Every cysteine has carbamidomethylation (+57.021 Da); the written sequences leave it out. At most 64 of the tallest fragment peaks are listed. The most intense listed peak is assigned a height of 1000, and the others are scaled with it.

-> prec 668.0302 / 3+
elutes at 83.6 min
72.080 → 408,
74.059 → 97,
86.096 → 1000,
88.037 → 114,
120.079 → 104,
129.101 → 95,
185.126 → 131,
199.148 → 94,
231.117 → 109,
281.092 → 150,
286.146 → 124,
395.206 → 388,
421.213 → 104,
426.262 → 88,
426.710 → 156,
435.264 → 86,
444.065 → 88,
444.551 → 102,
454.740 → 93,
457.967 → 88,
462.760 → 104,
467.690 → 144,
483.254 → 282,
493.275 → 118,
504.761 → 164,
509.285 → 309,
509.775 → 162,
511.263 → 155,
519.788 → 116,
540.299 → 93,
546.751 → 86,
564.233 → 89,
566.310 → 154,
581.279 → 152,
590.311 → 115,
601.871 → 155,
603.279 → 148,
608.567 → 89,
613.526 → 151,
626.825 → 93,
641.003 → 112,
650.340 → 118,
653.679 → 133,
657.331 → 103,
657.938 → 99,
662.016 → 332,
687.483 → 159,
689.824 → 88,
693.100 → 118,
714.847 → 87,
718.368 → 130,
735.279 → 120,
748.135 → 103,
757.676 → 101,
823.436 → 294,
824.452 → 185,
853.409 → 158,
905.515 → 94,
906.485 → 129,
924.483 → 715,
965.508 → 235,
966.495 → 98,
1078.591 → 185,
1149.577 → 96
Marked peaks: 395.206 = y3, 566.310 = y4, 823.436 = y7, 924.483 = y8, 426.710 = b8++, 965.508 = b9, 483.254 = b9++, 1078.591 = b10, 590.311 = b11++, 906.485 = y8-H2O, 824.452 = b16-NH3++, 74.059 = a1, 662.016 = parent-H2O+++, 185.126 = int(AL), 72.080 = Imm-V, 86.096 = Imm-L/I
Best candidate: TALSHVENLITGVTK(carb)GYR
P(correct): 0.40
Not ruled out: none close

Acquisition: The sample was obtained from Morus alba. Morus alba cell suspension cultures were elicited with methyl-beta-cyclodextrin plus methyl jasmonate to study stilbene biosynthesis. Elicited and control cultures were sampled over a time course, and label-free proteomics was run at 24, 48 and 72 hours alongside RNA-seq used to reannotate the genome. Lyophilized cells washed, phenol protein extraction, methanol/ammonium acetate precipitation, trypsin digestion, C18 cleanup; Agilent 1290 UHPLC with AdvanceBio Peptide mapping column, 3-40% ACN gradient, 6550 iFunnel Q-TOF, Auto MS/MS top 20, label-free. Sample conditions: material: suspension culture cells; extract: total protein, phenol extraction, tryptic digest. Digestion was done with trypsin. Precursors were fragmented using CID; instrument: 6550 iFunnel Q-TOF LC/MS.